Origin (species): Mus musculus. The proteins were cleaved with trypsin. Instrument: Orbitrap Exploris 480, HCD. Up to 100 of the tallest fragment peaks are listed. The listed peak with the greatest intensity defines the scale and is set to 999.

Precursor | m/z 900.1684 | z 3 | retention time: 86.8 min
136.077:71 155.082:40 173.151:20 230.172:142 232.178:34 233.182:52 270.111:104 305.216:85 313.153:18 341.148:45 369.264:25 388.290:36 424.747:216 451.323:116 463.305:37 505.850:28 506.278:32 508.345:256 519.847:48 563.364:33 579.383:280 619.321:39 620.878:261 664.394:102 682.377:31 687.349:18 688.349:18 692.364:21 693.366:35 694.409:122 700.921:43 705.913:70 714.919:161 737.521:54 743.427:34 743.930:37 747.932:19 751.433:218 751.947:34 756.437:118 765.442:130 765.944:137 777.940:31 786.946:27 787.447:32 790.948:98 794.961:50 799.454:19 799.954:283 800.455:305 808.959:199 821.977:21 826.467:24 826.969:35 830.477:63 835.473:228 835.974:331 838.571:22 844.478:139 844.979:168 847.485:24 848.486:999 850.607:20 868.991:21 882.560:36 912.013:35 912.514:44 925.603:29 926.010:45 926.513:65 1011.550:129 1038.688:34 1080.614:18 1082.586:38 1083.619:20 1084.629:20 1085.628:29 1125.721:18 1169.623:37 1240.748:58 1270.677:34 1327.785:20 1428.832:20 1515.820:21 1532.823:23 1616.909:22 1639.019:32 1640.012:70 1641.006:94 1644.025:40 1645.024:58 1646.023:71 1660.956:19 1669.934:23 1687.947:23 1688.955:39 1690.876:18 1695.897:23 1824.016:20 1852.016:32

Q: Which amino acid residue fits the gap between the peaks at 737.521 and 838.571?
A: Between the peaks lies a gap of 101.050, matching threonine (T), for which the residue mass is 101.048.

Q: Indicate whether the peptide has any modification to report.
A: Yes. Mods: a TMTpro tag on the N-terminus, a TMTpro tag on K1 and a TMTpro tag on K18.

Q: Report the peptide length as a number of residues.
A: Its length is 18 residues.

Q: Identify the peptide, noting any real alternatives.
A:
- (+304.21)-K(+304.21)TSLSDSTTSAYPGDAGK(+304.21) (99%)

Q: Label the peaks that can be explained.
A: {"451.323": "y1", "508.345": "y2", "579.383": "y3", "694.409": "y4", "751.433": "y5", "848.486": "y6", "424.747": "y6(2+)", "1011.550": "y7", "506.278": "y7(2+)", "1082.586": "y8", "1169.623": "y9", "1270.677": "y10", "737.521": "b1", "369.264": "b1(2+)", "838.571": "b2", "925.603": "b3", "463.305": "b3(2+)", "1038.688": "b4", "519.847": "b4(2+)", "1125.721": "b5", "563.364": "b5(2+)", "1240.748": "b6", "620.878": "b6(2+)", "1327.785": "b7", "664.394": "b7(2+)", "1428.832": "b8", "714.919": "b8(2+)", "765.442": "b9(2+)", "1616.909": "b10", "808.959": "b10(2+)", "1687.947": "b11", "844.478": "b11(2+)", "926.010": "b12(2+)", "830.477": "y6-18", "705.913": "b8-18(2+)", "756.437": "b9-18(2+)", "799.954": "b10-18(2+)", "1669.934": "b11-18", "835.473": "b11-18(2+)", "155.082": "internal-PG", "270.111": "internal-PGD", "341.148": "internal-PGDA", "136.077": "immonium Y", "305.216": "whole tag", "765.944": "b9(2+) isotope", "800.455": "b10-18(2+) isotope", "835.974": "b11-18(2+) isotope", "844.979": "b11(2+) isotope", "926.513": "b12(2+) isotope", "1688.955": "b11 isotope"}

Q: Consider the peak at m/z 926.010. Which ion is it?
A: That peak, m/z 926.010, is b12(2+): the first 12 residues (KTSLSDSTTSAY), charge 2+.

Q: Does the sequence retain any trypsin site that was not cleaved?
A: Missed after K1; count 1.

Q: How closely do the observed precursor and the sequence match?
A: theoretical_mz=900.1620; error=+7.1 ppm.